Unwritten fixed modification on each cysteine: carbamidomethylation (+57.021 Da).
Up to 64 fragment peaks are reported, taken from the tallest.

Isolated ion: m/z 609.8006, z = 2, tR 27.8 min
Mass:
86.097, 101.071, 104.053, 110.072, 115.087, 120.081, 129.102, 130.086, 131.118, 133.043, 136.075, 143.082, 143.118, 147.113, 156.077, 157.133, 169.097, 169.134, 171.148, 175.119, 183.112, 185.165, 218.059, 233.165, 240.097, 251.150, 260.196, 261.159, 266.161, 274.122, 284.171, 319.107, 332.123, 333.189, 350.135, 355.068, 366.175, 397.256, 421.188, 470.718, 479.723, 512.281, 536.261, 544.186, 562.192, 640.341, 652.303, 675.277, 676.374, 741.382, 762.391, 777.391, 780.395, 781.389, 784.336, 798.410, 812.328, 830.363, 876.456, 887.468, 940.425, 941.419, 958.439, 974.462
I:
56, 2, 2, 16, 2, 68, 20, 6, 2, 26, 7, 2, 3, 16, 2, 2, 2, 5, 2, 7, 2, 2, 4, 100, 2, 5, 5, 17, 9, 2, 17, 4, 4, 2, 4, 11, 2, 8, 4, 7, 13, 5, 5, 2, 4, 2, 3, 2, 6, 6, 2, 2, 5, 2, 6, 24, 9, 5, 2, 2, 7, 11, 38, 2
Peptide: FICGTQDLHK
Reliability: likely
Next best: FICGTQDIHK - long shot
Ion assignments for the leading candidate: 86.097 imm L/I, 101.071 imm Q, 110.072 imm H, 120.081 imm F, 129.102 y(1)-H2O, 130.086 y(1)-NH3, 133.043 imm C(cam), 147.113 y(1), 218.059 int. CG, 233.165 a(2), 251.150 int. LH, 261.159 b(2), 266.161 y(2)-H2O, 274.122 int. IC, 284.171 y(2), 319.107 int. CGT, 366.175 int. DLH, 397.256 y(3), 421.188 b(3), 470.718 y(8)-H2O++, 479.723 y(8)++, 512.281 y(4), 536.261 y(9)++, 640.341 y(5), 741.382 y(6), 780.395 y(7)-H2O, 781.389 y(7)-NH3, 798.410 y(7), 940.425 y(8)-H2O, 941.419 y(8)-NH3, 958.439 y(8)

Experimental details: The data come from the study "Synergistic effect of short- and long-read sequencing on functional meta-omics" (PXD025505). The study compares short-read, long-read and hybrid metagenomic assemblies for gene and protein prediction. For one human fecal sample from a healthy volunteer, metatranscriptomic and metaproteomic data were used to check the metagenome-based protein predictions. The single metaproteomic run is searched against the predicted protein databases. The sample: organism: human gut metagenome; material: feces; clinical group: healthy; extract: protein fraction from sequential DNA/RNA/protein extraction, in-gel tryptic digest. Peptides were generated by digestion with trypsin. The peptides were measured on Q Exactive HF.